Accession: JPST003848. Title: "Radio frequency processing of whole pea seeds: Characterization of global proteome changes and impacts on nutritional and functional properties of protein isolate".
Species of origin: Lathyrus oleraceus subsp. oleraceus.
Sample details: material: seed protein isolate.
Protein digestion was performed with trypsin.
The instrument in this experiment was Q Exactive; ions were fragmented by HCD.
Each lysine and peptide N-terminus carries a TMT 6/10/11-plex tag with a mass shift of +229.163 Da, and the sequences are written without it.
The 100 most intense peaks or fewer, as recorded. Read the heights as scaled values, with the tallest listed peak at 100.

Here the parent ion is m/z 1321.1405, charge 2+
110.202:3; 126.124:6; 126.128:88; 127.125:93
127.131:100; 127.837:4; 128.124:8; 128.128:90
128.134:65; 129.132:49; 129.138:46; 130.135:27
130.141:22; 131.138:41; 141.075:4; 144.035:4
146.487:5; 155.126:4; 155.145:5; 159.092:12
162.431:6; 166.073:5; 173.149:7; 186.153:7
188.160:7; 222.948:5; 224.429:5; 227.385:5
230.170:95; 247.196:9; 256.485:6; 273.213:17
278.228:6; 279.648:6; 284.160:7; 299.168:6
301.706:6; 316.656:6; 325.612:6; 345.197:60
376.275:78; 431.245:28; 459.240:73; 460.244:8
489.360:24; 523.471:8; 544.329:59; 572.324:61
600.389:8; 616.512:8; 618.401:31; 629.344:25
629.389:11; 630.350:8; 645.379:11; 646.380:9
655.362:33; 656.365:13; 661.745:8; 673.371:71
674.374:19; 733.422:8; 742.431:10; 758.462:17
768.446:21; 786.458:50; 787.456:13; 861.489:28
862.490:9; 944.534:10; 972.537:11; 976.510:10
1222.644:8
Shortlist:
* DNLTLWTSDM[+15.9949]QDDGADEIK | 0.99
PTMs: oxidation on M10
Error: +1.3 ppm
Share of listed intensity explained: 86%
Cleavages seen: 12 of 18
Residues the ladder does not order: T7-D12, G14-A15
Peak assignments:
tag reporter: 126.124
tag reporter: 126.128
tag reporter: 127.125
tag reporter: 127.131
tag reporter: 128.124
tag reporter: 128.128
tag reporter: 128.134
tag reporter: 129.132
tag reporter: 129.138
tag reporter: 130.135
tag reporter: 130.141
tag reporter: 131.138
W immonium: 159.092
tag ion: 230.170
b1: 345.197
y1: 376.275
a2: 431.245
b2: 459.240
b2+i: 460.244
y2: 489.360
a3: 544.329
b3: 572.324
y3-H2O: 600.389
y3: 618.401
a4: 645.379
a4+i: 646.380
b4-H2O: 655.362
b4-H2O+i: 656.365
b4: 673.371
b4+i: 674.374
y4: 733.422
a5: 758.462
b5-H2O: 768.446
b5: 786.458
b5+i: 787.456
y6: 861.489
y6+i: 862.490
a6: 944.534
b6: 972.537
y7: 976.510